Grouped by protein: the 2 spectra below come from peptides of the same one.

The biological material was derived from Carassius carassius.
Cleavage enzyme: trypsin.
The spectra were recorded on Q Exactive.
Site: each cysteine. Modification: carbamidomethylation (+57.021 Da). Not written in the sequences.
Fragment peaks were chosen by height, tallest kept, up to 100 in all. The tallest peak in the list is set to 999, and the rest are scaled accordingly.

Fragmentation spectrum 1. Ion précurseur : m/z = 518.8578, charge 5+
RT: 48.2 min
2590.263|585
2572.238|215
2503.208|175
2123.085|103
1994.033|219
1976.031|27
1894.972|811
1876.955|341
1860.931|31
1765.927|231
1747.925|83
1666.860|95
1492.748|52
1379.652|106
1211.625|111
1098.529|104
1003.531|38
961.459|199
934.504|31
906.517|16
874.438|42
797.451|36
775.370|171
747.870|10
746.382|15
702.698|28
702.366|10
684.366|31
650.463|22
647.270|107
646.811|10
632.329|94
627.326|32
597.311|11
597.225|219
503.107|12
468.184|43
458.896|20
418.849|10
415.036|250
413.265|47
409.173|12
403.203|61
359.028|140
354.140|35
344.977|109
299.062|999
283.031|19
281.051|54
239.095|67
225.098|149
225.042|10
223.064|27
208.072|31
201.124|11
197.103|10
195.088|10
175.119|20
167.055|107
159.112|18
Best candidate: SHENEVEVLRGELHSVKEDNNR
Certainty: near certain
Assigned peaks: 175.119 = y1; 197.103 = a2; 225.098 = b2; 354.140 = b3; 403.203 = y3; 468.184 = b4; 597.225 = b5; 632.329 = y16^3; 647.270 = y5; 746.382 = y19^3; 775.370 = y6; 874.438 = y7; 1098.529 = y9; 1379.652 = b12; 1492.748 = b13; 1666.860 = y14; 1747.925 = y15-18; 1765.927 = y15; 1876.955 = y16-18; 1894.972 = y16; 1976.031 = y17-18; 1994.033 = y17; 2123.085 = y18; 2503.208 = y21; 2590.263 = precursor

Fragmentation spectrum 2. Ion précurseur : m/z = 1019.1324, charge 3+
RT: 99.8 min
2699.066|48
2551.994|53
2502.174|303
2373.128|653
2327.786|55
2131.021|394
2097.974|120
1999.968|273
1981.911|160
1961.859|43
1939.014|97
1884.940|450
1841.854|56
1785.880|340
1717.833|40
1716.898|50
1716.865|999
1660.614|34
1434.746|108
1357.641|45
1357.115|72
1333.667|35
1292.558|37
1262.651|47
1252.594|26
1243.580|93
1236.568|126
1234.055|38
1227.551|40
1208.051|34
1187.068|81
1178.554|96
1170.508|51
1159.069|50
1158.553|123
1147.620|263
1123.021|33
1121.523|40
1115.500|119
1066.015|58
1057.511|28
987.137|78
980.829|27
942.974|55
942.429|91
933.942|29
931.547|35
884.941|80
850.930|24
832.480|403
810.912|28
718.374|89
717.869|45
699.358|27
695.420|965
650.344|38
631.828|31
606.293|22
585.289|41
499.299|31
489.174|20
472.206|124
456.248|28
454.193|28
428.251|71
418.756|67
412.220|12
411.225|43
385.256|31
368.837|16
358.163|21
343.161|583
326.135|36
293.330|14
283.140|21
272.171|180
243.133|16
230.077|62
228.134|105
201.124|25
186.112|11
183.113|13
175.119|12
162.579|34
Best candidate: INDLEGGQMDVS[+79.9663]PGQTADESVHPVNIPR
Certainty: near certain
Assigned peaks: 175.119 = y1; 228.134 = b2; 230.077 = ND internal; 243.133 = LE internal; 272.171 = y2; 283.140 = PGQ internal; 326.135 = b3-17; 343.161 = b3; 358.163 = DLE internal; 385.256 = y3; 428.251 = a4; 456.248 = b4; 472.206 = NDLE internal; 499.299 = y4; 585.289 = b5; 631.828 = y11^2; 695.420 = y6; 717.869 = y13^2; 832.480 = y7; 931.547 = y8; 942.429 = y17^2; 942.974 = y18-98^2; 1066.015 = y20-98^2; 1147.620 = y10; 1158.553 = y22-98^2; 1187.068 = y23-98^2; 1227.551 = y23-17^2; 1262.651 = y11; 1357.115 = y25^2; 1434.746 = y13; 1716.865 = y16; 1785.880 = y17-98; 1884.940 = y18-98; 1999.968 = y19-98; 2097.974 = y19; 2131.021 = y20-98; 2373.128 = y23-98; 2502.174 = y24-98

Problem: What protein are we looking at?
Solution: Unconventional myosin-Va (LOC113061820, A0A6P6LTF3, Carassius auratus).